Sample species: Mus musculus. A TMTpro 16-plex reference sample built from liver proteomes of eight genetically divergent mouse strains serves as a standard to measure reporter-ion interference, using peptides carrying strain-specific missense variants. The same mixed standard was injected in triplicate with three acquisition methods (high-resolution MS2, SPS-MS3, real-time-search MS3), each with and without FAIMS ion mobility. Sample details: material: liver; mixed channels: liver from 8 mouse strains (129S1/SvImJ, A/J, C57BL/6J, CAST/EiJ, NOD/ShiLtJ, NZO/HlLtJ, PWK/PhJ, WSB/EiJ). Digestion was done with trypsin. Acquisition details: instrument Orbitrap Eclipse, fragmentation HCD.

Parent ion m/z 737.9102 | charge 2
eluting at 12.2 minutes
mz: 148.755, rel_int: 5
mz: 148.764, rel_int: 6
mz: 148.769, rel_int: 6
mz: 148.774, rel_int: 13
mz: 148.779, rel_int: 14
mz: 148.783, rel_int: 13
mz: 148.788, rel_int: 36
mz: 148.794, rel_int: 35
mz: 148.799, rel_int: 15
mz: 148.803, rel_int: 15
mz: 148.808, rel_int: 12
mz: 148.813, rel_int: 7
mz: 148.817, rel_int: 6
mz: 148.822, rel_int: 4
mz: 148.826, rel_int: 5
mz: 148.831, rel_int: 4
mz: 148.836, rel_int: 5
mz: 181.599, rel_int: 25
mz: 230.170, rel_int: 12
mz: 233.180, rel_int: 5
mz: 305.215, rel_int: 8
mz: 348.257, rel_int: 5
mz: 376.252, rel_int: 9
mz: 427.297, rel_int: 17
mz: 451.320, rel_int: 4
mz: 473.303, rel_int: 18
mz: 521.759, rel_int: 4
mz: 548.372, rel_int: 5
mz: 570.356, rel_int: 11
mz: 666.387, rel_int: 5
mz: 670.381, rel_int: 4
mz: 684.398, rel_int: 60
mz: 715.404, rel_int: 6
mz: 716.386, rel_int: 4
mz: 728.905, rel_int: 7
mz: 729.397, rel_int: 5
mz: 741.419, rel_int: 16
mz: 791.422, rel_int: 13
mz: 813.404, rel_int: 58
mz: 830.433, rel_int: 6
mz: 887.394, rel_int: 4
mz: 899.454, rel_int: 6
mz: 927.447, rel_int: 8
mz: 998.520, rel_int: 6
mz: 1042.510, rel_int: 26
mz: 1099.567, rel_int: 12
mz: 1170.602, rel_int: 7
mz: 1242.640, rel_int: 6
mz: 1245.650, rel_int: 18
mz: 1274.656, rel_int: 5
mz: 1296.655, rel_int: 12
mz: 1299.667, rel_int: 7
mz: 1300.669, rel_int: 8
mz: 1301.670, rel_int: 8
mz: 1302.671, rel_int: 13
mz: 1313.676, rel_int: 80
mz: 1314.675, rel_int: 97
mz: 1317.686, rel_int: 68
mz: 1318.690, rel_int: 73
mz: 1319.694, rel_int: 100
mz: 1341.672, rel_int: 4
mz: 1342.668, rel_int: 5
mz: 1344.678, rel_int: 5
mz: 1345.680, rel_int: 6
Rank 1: [TMTpro]-ATAQDNPK[TMTpro] with a sodium ion in place of a proton (+21.982 Da) (unlocalised)
Est. probability: 0.40
Measured neutral mass: 1473.806 Da
Labelled peaks:
305.22  cleaved tag
348.26  a1
376.25  b1
451.32  y1
548.37  y2
728.91  parent-H2O 2+
729.40  parent-NH3 2+
813.40  b5
899.45  a6
927.45  b6
998.52  y6
1099.57  y7